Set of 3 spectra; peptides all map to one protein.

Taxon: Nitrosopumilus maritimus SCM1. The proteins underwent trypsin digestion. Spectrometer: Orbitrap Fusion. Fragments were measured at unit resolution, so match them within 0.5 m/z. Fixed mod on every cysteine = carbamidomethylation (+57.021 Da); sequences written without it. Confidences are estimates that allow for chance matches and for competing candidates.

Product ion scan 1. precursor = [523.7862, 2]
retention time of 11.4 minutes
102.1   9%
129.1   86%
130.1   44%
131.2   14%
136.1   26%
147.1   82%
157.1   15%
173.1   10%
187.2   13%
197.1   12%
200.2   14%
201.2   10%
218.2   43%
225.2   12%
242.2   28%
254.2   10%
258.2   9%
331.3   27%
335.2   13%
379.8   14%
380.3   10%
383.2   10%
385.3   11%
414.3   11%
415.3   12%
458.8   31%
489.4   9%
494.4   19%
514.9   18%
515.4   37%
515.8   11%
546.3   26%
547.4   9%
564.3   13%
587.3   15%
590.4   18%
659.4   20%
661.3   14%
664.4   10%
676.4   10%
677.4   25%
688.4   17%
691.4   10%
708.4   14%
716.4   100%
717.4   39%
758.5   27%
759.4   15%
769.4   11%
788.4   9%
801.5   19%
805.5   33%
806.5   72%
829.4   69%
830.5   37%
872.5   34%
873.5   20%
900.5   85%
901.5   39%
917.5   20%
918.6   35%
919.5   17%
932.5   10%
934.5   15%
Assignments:
- a1, 129.1
- y1, 147.1
- y2-H2O, 200.2
- y2, 218.2
- b2, 254.2
- y3, 331.3
- b3, 383.2
- p-H2O 2+, 514.9
- b5, 587.3
- y6, 664.4
- a6, 688.4
- b6, 716.4
- b6 isotope, 717.4
- b7, 829.4
- b7 isotope, 830.5
- b8, 900.5
- b8 isotope, 901.5
Top candidate: RPEGFELAK (prob. 0.99)

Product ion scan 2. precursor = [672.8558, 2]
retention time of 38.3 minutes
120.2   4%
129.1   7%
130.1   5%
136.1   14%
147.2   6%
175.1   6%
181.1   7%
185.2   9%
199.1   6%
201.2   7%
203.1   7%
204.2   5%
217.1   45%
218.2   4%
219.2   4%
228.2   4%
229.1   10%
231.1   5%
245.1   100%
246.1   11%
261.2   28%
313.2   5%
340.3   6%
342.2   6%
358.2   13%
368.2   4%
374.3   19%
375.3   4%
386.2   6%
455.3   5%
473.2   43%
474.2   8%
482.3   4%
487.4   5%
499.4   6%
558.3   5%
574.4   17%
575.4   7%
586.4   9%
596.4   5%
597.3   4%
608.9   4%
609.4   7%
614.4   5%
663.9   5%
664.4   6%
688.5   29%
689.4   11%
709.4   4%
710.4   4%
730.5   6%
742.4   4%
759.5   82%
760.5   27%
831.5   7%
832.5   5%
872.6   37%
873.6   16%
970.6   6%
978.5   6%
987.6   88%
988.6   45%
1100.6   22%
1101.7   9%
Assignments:
- y1-H2O, 129.1
- y1, 147.2
- y2, 204.2
- a2, 217.1
- b2, 245.1
- y3, 261.2
- b3-H2O, 340.3
- b3, 358.2
- y4, 374.3
- y4 isotope, 375.3
- b4-H2O, 455.3
- b4, 473.2
- b4 isotope, 474.2
- y5, 487.4
- a5, 558.3
- y6, 574.4
- y6 isotope, 575.4
- b5, 586.4
- p-H2O 2+, 663.9
- y7, 688.5
- y7 isotope, 689.4
- y8-NH3, 742.4
- y8, 759.5
- y8 isotope, 760.5
- y9, 872.6
- y9 isotope, 873.6
- y10-NH3, 970.6
- y10, 987.6
- y10 isotope, 988.6
- y11, 1100.6
- y11 isotope, 1101.7
Top candidate: DEIDIANSLLGGK (prob. 0.99)

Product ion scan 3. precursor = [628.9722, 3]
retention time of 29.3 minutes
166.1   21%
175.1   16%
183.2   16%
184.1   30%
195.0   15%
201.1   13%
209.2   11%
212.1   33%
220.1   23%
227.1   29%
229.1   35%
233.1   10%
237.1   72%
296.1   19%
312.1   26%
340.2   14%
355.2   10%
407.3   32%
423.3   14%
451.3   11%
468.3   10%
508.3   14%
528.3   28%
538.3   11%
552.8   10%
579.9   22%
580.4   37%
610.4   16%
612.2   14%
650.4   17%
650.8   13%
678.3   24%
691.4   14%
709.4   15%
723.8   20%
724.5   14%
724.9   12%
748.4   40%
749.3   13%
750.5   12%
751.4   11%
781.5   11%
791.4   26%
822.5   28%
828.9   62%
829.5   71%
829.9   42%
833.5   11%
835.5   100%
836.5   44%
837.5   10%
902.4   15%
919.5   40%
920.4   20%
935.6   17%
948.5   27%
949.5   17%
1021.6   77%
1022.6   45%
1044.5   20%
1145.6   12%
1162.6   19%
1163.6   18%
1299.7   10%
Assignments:
- y1, 175.1
- a2, 201.1
- b2-NH3, 212.1
- b2, 229.1
- y2, 312.1
- y4, 528.3
- y11 2+, 650.4
- y5, 691.4
- y12 2+, 723.8
- y6, 748.4
- y6 isotope, 749.3
- y14 2+, 828.9
- y7, 835.5
- y7 isotope, 836.5
- b8-H2O, 919.5
- b8-H2O isotope, 920.4
- y8, 948.5
- y8 isotope, 949.5
- y10-NH3, 1145.6
- y10, 1162.6
- y11, 1299.7
Top candidate: NNPIFHDVLSGYSEHR (prob. 0.99)

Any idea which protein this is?
Anhydromevalonate phosphate decarboxylase (Nmar_1597, A9A615).

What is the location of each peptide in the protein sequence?
DEIDIANSLLGGK (203-215), NNPIFHDVLSGYSEHR (275-290), RPEGFELAK (421-429).

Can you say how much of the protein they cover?
Coverage by residue: 38 of 443 (9%).